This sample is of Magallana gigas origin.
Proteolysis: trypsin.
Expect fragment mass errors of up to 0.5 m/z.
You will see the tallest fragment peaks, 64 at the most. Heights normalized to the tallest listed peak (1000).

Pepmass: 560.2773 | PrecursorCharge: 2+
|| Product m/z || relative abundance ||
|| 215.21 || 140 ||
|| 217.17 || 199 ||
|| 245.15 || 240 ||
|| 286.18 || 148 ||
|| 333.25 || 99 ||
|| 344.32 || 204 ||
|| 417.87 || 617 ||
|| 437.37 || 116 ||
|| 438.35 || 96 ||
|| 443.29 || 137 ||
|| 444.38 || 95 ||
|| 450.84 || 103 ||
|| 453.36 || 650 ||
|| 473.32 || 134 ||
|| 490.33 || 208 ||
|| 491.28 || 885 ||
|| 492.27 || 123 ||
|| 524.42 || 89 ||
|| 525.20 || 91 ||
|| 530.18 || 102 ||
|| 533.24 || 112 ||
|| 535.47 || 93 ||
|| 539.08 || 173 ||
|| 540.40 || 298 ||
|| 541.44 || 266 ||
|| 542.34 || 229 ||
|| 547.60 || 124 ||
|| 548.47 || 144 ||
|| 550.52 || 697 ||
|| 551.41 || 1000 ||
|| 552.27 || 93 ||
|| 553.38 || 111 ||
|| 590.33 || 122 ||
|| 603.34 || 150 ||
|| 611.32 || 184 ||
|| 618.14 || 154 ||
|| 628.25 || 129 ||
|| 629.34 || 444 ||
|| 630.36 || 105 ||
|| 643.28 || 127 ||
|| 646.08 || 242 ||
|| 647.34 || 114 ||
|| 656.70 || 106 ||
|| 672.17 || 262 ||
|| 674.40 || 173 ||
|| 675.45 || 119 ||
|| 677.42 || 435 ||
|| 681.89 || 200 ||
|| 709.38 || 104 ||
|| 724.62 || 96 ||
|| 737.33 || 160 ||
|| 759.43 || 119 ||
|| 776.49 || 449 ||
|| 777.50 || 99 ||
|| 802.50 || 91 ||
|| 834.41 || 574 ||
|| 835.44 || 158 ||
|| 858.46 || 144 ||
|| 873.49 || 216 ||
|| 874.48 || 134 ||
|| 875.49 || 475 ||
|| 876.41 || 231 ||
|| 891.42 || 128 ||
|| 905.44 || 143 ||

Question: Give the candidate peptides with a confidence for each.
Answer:
* VDAPFVPSC(cam)K (prob. 0.99)

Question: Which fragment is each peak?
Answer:
551.41: precursor-H2O++
491.28: y4
453.36: y8++
417.87: y7++
834.41: y7
629.34: b6
611.32: b6-H2O
737.33: y6
835.44: y7 isotope
286.18: b3
905.44: y8
215.21: b2
492.27: y4 isotope
590.33: y5
630.36: b6 isotope
530.18: b5

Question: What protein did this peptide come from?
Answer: cAMP-dependent protein kinase (A0A8W8JS02), residues 332 to 341 (other genes whose proteins hold it: 2).

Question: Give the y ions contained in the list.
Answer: y4, y5, y6, y7 and y8.

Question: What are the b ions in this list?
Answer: b2, b3, b5 and b6.